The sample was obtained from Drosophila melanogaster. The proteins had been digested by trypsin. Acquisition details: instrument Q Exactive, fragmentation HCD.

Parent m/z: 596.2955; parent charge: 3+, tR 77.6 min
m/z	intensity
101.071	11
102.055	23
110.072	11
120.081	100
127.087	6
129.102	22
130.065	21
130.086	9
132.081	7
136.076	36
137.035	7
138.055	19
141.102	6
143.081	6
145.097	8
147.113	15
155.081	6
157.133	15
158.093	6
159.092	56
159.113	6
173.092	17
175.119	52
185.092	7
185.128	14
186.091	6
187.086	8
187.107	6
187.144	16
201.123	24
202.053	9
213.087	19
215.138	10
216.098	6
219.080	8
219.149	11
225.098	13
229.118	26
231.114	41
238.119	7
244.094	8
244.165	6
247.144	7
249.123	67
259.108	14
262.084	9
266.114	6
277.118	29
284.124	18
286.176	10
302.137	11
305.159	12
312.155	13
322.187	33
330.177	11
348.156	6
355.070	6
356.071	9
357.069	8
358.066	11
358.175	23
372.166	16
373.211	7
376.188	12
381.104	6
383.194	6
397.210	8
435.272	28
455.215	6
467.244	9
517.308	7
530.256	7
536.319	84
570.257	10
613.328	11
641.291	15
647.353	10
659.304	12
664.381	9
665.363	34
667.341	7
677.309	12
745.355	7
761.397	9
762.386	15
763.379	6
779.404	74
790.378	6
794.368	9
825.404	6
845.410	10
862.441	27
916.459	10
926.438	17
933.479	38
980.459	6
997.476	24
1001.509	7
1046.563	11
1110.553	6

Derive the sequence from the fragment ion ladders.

Given a precursor m/z of 596.2955 and a charge of 3+, the neutral mass equals 1785.865 Da.

Starting from water plus a proton (19.018), the y series reads from the C-terminus:
y1 175.119: +156.101 = R
y2 322.187: +147.068 = F
y3 435.272: +113.085 = L/I
y4 536.319: +101.047 = T
y5 665.363: +129.044 = E
y6 779.404: +114.041 = N
y7 926.438: +147.034 = M(+15.99)
y8 997.476: +71.038 = A
y9 1110.553: +113.077 = L/I
Spacing between the final y ion and MH+: 676.32 = an unread stretch

b ions read from the N-terminal end; the starting point is a proton (1.007):
b2 277.118: +276.111 = a gap, perhaps E + F
b3 376.188: +99.070 = V
b(n) 677.309: +301.121 = a gap, perhaps D + W

Partial sequence: [gap 276.111]V[gap 301.121]LAM(+15.99)NETLFR. Mass does not tell L from I, so L stands for either.

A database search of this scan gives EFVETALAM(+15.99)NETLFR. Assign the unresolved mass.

276.111 = EF (calculated 276.111)
301.121 = ETA (calculated 301.127)
The whole peptide comes to 1785.861 Da, against 1785.865 measured.

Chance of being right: 0.99
Fragment assignments: 102.055 = a1 | 120.081 = F immonium | 145.097 = internal-TA-CO | 155.081 = internal-TA-H2O | 157.133 = internal-AL-CO | 158.093 = y1-NH3 | 173.092 = internal-TA | 175.119 = y1 | 185.128 = internal-AL | 187.144 = internal-TL-CO | 201.123 = internal-VE-CO | 215.138 = internal-TL | 216.098 = internal-NE-CO | 219.080 = internal-AM(+15.99) | 219.149 = internal-FV-CO | 229.118 = internal-VE | 244.094 = internal-NE | 247.144 = internal-FV | 249.123 = a2 | 259.108 = b2-H2O | 262.084 = internal-M(+15.99)N | 277.118 = b2 | 284.124 = internal-ETA-H2O | 286.176 = internal-TAL | 302.137 = internal-ETA | 305.159 = y2-NH3 | 322.187 = y2 | 358.175 = b3-H2O | 376.188 = b3 | 435.272 = y3 | 455.215 = y7-NH3++ | 536.319 = y4 | 647.353 = y5-H2O | 659.304 = b6-H2O | 665.363 = y5 | 677.309 = b6 | 761.397 = y6-H2O | 779.404 = y6 | 862.441 = y7-CH4SO | 926.438 = y7 | 933.479 = y8-CH4SO | 997.476 = y8 | 1046.563 = y9-CH4SO | 1110.553 = y9